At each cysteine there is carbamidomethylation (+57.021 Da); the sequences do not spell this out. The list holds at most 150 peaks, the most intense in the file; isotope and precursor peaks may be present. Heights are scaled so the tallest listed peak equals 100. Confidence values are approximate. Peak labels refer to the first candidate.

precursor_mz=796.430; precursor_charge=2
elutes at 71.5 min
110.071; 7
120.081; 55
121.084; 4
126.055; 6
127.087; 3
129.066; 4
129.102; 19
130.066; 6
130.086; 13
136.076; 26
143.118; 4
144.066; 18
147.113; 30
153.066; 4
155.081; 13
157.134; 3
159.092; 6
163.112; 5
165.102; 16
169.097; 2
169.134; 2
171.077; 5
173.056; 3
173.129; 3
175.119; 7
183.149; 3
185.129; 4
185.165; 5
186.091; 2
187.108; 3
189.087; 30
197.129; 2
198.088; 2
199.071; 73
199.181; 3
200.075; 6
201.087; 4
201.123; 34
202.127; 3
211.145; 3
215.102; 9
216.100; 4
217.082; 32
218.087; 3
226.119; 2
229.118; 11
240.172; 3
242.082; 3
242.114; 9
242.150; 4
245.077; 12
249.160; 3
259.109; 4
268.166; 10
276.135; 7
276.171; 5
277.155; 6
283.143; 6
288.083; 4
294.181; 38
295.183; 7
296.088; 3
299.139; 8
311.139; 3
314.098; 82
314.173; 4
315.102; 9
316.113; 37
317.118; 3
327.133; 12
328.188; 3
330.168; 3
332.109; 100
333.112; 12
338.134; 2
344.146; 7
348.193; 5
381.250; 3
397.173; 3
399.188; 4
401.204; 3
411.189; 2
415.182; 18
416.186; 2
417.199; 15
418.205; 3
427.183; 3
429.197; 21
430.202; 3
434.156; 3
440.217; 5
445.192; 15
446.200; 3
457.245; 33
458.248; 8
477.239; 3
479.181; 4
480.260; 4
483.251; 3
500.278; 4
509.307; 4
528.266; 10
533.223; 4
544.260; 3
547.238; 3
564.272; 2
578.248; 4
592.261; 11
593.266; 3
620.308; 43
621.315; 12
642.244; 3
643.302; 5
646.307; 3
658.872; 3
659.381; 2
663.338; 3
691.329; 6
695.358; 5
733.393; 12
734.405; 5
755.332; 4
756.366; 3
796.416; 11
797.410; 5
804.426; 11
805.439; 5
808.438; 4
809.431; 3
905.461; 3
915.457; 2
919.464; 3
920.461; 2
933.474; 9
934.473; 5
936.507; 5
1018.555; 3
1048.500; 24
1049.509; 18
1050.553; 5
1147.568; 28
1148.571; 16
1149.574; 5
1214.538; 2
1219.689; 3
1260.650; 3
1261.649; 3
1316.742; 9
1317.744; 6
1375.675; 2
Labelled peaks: 147.113 (y1+), 294.181 (y2+), 480.260 (y3+), 695.358 (y5+), 808.438 (y6+), 936.507 (y7+), 1219.689 (y10+), 1316.742 (y11+), 658.872 (y11++), 276.135 (b2+), 129.102 (y1-H2O+), 130.086 (y1-NH3+), 276.171 (y2-H2O+), 277.155 (y2-NH3+), 919.464 (y7-NH3+), 259.109 (b2-NH3+), 120.081 (imm. F), 159.092 (imm. W), 121.084 (imm. F isotope), 295.183 (y2+ isotope), 920.461 (y7-NH3+ isotope), 1317.744 (y11+ isotope)
Candidate peptides:
* FQPGILQLSQWFK | 0.90
Calculated mass: 1590.8558 Da
Share of listed intensity explained: 17%
Cleavages seen: 8 of 12
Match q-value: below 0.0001
Protein: Prostaglandin reductase 2 (PTGR2, G1SRP8)
Taxon: Oryctolagus cuniculus
Measured neutral mass: 1590.845 Da
Stretches of unproven order: F1-Q2, G4-L6, S9-Q10
Apparently also in the isolation window: DTDIVDEAIYYFK, charge 2, m/z 796.38; its peaks: 217.082 (b2+), 332.109 (b3+), 445.192 (b4+), 457.245 (y3+), 544.260 (b5+), 620.308 (y4+), 733.393 (y5+), 804.426 (y6+), 933.474 (y7+), 1048.500 (y8+), 1147.568 (y9+), 1260.650 (y10+), 1375.675 (y11+)

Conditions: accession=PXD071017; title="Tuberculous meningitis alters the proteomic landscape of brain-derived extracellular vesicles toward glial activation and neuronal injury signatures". Organism: Oryctolagus cuniculus. Experimental condition: material: brain-derived extracellular vesicles. Protein cleavage by trypsin. The experiment used Orbitrap Exploris 240 as its mass spectrometer.